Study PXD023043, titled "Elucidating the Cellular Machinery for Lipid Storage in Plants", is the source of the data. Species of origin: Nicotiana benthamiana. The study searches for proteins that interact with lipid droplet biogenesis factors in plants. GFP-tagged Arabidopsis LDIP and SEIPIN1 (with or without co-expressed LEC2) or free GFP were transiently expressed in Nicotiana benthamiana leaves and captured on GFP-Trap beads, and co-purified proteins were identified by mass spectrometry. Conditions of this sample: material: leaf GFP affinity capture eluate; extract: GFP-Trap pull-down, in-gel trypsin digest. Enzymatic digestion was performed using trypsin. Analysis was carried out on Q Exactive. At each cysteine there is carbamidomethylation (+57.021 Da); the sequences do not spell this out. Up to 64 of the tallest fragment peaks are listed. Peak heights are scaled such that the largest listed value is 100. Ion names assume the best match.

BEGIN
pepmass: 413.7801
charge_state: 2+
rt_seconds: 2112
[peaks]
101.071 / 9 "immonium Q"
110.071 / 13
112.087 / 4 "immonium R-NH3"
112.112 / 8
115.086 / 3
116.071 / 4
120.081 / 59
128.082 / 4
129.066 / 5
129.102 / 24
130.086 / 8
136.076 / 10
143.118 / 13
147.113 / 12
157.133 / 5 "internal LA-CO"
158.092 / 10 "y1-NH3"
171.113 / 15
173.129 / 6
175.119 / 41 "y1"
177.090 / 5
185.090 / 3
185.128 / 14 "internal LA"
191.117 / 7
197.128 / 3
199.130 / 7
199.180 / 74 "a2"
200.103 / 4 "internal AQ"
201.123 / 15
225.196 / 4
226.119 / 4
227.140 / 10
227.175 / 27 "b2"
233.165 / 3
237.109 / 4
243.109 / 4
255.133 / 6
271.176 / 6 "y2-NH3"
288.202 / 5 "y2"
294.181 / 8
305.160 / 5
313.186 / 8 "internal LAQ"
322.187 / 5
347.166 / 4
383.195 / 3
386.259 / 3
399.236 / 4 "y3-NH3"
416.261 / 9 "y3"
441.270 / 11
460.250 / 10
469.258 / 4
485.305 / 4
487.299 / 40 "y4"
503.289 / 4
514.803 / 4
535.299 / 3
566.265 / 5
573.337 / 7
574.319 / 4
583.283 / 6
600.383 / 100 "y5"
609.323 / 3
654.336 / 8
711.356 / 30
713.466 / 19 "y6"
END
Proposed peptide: LLLAQIR 0.99
Error: +2.4 ppm; Share of listed intensity explained: 49%; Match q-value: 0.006